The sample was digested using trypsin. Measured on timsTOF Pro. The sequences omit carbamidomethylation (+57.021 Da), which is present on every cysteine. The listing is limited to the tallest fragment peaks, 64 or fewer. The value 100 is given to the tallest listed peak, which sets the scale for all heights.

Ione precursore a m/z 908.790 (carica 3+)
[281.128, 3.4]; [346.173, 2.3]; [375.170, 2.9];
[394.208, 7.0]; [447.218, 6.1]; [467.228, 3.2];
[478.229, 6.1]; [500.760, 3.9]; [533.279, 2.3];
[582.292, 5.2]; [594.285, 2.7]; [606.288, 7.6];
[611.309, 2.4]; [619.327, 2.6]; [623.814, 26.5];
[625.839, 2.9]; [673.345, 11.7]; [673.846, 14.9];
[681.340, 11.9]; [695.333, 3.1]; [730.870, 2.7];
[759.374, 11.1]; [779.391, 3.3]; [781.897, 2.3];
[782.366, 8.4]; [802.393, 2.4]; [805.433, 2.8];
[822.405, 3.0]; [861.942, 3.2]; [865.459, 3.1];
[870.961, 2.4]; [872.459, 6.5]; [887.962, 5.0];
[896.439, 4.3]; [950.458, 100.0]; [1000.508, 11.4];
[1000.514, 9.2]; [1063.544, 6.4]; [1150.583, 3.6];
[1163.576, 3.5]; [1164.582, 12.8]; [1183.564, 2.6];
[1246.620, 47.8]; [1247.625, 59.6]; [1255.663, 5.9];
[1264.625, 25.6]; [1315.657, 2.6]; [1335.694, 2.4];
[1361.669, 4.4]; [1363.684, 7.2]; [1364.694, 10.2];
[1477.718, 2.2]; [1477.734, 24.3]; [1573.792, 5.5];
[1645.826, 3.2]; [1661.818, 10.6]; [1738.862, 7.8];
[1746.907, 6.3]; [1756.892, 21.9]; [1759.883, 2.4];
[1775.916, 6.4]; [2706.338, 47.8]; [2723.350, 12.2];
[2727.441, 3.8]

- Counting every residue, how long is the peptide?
  A total of 25 residues.

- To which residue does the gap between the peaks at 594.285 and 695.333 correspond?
  Between the peaks lies a gap of 101.048, matching threonine (T), for which the residue mass is 101.048.

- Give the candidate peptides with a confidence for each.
  AELKGEMLQYTVNPSIPASTFNADK (prob. 99%)

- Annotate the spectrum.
  447.22 is y4+ | 594.29 is y5+ | 695.33 is y6+ | 782.37 is y7+ | 950.46 is y9+ | 1063.54 is y10+ | 1150.58 is y11+ | 1247.63 is y12+ | 1361.67 is y13+ | 681.34 is y13++ | 730.87 is y14++ | 759.37 is b7+ | 872.46 is b8+ | 1000.51 is b9+ | 500.76 is b9++ | 1163.58 is b10+ | 582.29 is b10++ | 1264.63 is b11+ | 1363.68 is b12+ | 1477.73 is b13+ | 1661.82 is b15+ | 887.96 is b16++ | 611.31 is b6-NH3+ | 1246.62 is b11-H2O+ | 623.81 is b11-H2O++ | 673.35 is b12-H2O++ | 673.85 is b12-NH3++ | 779.39 is b14-NH3++ | 822.41 is b15-H2O++ | 1756.89 is b16-H2O+ | 1335.69 is a12+ | 478.23 is internal YTVN | 1364.69 is b12+ isotope

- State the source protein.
  TonB dependent receptor (CCNA_03615, A0A0H3CDK2), residues 512 to 536.

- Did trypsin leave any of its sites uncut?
  1; cleavage was missed after K4.

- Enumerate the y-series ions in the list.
  y4, y5, y6, y7, y9, y10, y11, y12, y13 and y14.

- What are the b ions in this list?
  b7, b8, b9, b10, b11, b12, b13, b15 and b16.